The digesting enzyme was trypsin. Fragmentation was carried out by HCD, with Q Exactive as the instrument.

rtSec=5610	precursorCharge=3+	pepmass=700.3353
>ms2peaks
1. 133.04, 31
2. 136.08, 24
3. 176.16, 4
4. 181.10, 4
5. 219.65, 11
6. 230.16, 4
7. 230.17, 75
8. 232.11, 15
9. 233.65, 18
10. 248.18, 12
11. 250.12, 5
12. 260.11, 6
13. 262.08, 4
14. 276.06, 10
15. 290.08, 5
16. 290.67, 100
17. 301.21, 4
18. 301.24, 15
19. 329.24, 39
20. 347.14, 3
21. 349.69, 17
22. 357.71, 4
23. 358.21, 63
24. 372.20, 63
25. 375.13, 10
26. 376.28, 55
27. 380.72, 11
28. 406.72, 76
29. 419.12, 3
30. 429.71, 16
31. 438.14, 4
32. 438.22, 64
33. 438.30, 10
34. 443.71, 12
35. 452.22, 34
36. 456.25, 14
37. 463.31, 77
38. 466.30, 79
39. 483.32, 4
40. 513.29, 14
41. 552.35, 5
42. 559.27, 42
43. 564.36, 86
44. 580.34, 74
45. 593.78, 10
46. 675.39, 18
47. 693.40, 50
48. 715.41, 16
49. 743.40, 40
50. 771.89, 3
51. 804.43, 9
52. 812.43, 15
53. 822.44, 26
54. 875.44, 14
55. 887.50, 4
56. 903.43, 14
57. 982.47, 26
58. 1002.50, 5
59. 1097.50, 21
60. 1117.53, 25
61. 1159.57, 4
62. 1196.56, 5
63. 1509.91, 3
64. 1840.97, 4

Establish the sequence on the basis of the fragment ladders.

The precursor at m/z 700.3353 with charge 3+ has a neutral mass of 2097.984 Da.

Starting from water plus a proton (19.018), the y series reads from the C-terminus:
y1 376.28: +357.26 = K(+229.16)
y2 463.31: +87.03 = S
y3 564.36: +101.05 = T
y4 693.40: +129.04 = E
y5 822.44: +129.04 = E
y6 982.47: +160.03 = C(+57.02)
y7 1097.50: +115.03 = D
y8 1196.56: +99.06 = V
Gap between the last y ion and the whole peptide (MH+): 902.43 = an unresolved gap

From the N-terminus, the b series, with one proton (1.007) as its origin:
b1 329.24: +328.23 = V with the terminal +229.16
b2 466.30: +137.06 = H
b3 580.34: +114.04 = N
b4 743.40: +163.06 = Y
b5 903.43: +160.03 = C(+57.02)
b6 1002.50: +99.07 = V
b7 1117.53: +115.03 = D

The sequence assigned to this spectrum is [TMT6plex]-VHNYC[Carbamidomethyl]VDC[Carbamidomethyl]EETSK[TMT6plex], and its computed mass is 2097.987 Da.

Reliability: 99%
Ion assignments:
133.04 → immonium C(cam)
136.08 → immonium Y
230.17 → tag ion
232.11 → internal C[Carbamidomethyl]V-CO
233.65 → b2++
260.11 → internal C[Carbamidomethyl]V
262.08 → internal C[Carbamidomethyl]E-CO
276.06 → internal DC[Carbamidomethyl]
290.08 → internal C[Carbamidomethyl]E
290.67 → b3++
301.24 → a1+
329.24 → b1+
372.20 → b4++
375.13 → internal C[Carbamidomethyl]VD
376.28 → y1+
419.12 → internal C[Carbamidomethyl]EE
438.14 → internal NYC[Carbamidomethyl]
438.30 → a2+
443.71 → b5-NH3++
452.22 → b5++
463.31 → y2+
466.30 → b2+
552.35 → a3+
559.27 → b7++
564.36 → y3+
580.34 → b3+
675.39 → y4-H2O+
693.40 → y4+
715.41 → a4+
743.40 → b4+
804.43 → y5-H2O+
822.44 → y5+
875.44 → a5+
903.43 → b5+
982.47 → y6+
1002.50 → b6+
1097.50 → y7+
1117.53 → b7+
1196.56 → y8+